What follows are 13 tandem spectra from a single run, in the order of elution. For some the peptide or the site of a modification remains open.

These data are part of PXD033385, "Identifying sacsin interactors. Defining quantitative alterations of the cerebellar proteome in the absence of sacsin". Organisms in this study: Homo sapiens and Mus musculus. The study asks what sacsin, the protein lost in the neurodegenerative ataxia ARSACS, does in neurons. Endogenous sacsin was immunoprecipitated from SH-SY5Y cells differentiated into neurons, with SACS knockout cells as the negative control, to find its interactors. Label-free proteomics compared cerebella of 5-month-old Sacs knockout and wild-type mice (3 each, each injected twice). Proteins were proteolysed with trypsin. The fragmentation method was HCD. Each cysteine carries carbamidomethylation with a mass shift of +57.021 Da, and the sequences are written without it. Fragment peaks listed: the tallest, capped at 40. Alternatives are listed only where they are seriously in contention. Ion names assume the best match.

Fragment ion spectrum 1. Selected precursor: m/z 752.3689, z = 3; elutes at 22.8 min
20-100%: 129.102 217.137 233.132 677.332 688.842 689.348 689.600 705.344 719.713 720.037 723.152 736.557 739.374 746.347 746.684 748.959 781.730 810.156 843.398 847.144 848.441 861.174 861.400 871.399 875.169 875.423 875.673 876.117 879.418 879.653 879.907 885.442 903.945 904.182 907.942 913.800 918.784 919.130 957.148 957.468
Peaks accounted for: no assignments
Proposed sequence: none found
Observed mass: 2254.085 Da

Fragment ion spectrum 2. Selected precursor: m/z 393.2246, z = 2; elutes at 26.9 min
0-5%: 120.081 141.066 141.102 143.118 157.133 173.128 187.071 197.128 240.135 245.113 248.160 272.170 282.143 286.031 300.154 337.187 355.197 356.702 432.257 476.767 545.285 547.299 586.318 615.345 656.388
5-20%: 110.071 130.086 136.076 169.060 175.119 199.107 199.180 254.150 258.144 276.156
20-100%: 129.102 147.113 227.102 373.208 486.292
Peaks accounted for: 147.113 -> y1+ +K, 276.156 -> y2+ +E, 373.208 -> y3+ +P, 486.292 -> y4+ +L, 187.071 -> b2+ +EG, 300.154 -> b3+ +I, 129.102 -> y1-H2O+, 130.086 -> y1-NH3+, 258.144 -> y2-H2O+, 355.197 -> y3-H2O+, 169.060 -> b2-H2O+, 282.143 -> b3-H2O+, 199.107 -> internal PE-CO, 227.102 -> internal PE
Proposed sequence: EGILPEK [high, 98%]
Modifications: none
Mass error: +2.0 ppm
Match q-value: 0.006
Observed mass: 784.435 Da

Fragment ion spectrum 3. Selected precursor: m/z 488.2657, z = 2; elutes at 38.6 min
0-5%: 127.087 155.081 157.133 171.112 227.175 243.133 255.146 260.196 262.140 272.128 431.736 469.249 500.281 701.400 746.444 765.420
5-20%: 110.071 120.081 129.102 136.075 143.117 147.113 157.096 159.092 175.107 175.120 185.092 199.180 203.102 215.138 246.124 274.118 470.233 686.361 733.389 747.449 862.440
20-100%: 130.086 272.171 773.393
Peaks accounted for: 147.113 -> y1+ +K, 262.140 -> y2+ +D, 733.389 -> y6+, 862.440 -> y7+ +E, 243.133 -> b2+ +LE, 129.102 -> y1-H2O+, 130.086 -> y1-NH3+, 215.138 -> a2+
Proposed sequence: LENLMLDK [low, 60%]; or something else [low, 40%]
Observed mass: 974.517 Da

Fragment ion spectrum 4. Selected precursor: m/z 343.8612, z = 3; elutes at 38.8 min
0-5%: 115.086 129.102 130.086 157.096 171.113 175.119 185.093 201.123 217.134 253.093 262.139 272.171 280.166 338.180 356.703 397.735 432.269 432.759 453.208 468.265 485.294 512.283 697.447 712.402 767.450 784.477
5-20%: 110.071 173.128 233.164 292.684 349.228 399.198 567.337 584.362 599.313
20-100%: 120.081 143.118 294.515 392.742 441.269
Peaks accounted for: 262.139 -> y2+ +DK, 399.198 -> y3+ +H, 512.283 -> y4+ +I, 599.313 -> y5+ +S, 712.402 -> y6+ +I, 356.703 -> y6++, 171.113 -> b2+ +GL, 129.102 -> y1-H2O+, 130.086 -> y1-NH3+, 143.118 -> a2+, 173.128 -> internal IS-CO, 201.123 -> internal IS, 253.093 -> internal HD, 338.180 -> internal SIH, 453.208 -> internal SIHD, 110.071 -> Imm-H, 120.081 -> Imm-F
Proposed sequence: GLFISIHDK [fairly high, 90%]
Modifications: none
Mass error: -3.6 ppm
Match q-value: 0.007
Observed mass: 1028.562 Da

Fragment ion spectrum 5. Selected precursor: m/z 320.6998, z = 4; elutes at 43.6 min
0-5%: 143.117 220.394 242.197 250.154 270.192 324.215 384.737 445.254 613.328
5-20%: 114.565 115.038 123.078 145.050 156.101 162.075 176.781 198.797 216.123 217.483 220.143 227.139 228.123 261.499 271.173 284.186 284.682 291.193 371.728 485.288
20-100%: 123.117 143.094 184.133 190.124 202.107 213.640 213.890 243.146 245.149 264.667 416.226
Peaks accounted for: no assignments
Proposed sequence: unidentified
Observed mass: 1278.770 Da

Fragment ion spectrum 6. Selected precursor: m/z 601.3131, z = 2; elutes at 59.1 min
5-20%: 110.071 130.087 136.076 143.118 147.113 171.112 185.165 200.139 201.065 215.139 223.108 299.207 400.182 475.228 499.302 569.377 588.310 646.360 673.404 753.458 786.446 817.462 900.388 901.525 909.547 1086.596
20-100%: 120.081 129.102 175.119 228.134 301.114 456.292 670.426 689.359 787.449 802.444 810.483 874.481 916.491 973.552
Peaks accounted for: no assignments
Proposed sequence: no confident match
Observed mass: 1200.612 Da

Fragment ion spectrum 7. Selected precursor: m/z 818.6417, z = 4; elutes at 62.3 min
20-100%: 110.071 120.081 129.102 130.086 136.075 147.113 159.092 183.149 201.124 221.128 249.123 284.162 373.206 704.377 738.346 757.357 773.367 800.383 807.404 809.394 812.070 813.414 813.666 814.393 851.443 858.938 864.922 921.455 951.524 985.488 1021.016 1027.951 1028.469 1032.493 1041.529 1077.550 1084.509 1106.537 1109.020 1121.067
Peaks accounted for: no assignments
Proposed sequence: no reliable match
Observed mass: 3270.538 Da

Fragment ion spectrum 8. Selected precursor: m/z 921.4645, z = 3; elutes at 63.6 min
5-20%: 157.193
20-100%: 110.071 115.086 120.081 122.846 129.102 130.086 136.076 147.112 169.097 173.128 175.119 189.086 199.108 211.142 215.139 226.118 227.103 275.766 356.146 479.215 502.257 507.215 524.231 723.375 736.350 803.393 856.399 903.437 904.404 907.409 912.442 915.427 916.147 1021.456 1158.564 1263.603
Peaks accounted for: no assignments
Proposed sequence: unknown
Observed mass: 2761.372 Da

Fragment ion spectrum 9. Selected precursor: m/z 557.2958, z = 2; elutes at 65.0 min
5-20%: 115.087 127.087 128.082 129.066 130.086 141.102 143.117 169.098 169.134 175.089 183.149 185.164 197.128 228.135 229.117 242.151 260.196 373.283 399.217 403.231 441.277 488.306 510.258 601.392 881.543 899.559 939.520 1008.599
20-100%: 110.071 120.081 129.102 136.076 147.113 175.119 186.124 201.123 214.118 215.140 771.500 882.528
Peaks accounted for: no assignments
Proposed sequence: not identified
Observed mass: 1112.577 Da
A peptide near this m/z would explain some peaks: NVQGIIDILK, charge 2, m/z 556.84; its peaks: 147.113 -> y1+, 214.118 -> b2+, 260.196 -> y2+, 373.283 -> y3+, 488.306 -> y4+, 601.392 -> y5+, 771.500 -> y7+, 899.559 -> y8+

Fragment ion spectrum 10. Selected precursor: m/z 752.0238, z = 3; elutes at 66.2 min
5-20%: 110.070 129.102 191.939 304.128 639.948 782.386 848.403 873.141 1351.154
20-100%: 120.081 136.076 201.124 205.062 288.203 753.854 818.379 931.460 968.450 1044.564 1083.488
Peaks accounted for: no assignments
Proposed sequence: none found
Observed mass: 2253.050 Da

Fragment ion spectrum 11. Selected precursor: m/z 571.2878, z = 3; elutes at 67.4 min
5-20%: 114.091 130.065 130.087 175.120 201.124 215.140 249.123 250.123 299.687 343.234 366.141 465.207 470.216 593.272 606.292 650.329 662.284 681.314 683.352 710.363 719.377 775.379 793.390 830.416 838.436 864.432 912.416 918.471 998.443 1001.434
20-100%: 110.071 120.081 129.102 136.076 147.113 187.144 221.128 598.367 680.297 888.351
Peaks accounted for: no assignments
Proposed sequence: no confident match
Observed mass: 1710.842 Da

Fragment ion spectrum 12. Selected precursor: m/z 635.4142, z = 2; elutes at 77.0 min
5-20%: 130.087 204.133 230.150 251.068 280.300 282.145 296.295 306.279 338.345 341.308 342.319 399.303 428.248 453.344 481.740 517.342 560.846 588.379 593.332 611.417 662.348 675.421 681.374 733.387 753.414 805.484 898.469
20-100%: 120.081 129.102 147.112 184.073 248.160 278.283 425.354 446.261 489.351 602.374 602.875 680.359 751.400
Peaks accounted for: no assignments
Proposed sequence: none found
Observed mass: 1268.814 Da

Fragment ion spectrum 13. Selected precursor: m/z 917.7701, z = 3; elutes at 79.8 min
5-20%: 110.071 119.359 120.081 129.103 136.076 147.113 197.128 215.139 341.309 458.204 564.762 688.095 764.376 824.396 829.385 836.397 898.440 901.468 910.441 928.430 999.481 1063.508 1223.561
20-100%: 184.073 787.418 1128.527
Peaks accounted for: no assignments
Proposed sequence: no confident match
Observed mass: 2750.288 Da